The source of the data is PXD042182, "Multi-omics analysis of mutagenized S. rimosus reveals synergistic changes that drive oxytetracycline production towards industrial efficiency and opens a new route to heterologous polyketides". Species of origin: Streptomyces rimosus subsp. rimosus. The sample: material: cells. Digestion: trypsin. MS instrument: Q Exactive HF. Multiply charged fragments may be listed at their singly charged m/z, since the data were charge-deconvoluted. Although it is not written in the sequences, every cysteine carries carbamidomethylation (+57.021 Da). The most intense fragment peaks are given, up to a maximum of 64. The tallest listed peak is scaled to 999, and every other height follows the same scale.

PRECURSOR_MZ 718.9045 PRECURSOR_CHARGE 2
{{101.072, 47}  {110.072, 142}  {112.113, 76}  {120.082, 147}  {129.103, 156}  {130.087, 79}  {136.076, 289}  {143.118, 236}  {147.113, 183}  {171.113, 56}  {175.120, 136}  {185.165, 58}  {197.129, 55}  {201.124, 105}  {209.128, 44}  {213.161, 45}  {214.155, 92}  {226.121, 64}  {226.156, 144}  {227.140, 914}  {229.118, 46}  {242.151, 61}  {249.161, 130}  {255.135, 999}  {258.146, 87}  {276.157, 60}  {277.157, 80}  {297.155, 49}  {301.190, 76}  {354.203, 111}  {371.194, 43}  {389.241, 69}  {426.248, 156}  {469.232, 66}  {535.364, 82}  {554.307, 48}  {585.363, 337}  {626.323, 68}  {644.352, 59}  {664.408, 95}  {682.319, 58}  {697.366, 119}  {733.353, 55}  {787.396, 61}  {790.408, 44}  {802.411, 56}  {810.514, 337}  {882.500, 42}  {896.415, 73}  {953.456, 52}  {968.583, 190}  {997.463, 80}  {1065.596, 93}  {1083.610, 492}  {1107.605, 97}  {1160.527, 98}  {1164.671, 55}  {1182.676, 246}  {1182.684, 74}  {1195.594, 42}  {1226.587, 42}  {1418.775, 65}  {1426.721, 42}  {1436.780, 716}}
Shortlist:
- [+26.0157]-DLVDGTPKPVLEK [80%]
What each peak is: 129.10 [y1-H2O], 130.09 [y1-NH3], 147.11 [y1], 185.17 [int LV-CO], 197.13 [int PV], 213.16 [int LV], 226.16 [int PK], 227.14 [a2], 255.14 [b2], 258.15 [y2-H2O], 276.16 [y2], 354.20 [b3], 389.24 [y3], 469.23 [b4], 535.36 [int PKPVL], 585.36 [y5], 664.41 [int PKPVLE], 810.51 [y7], 968.58 [y9], 1065.60 [y10-H2O], 1083.61 [y10], 1164.67 [y11-H2O], 1182.68 [y11]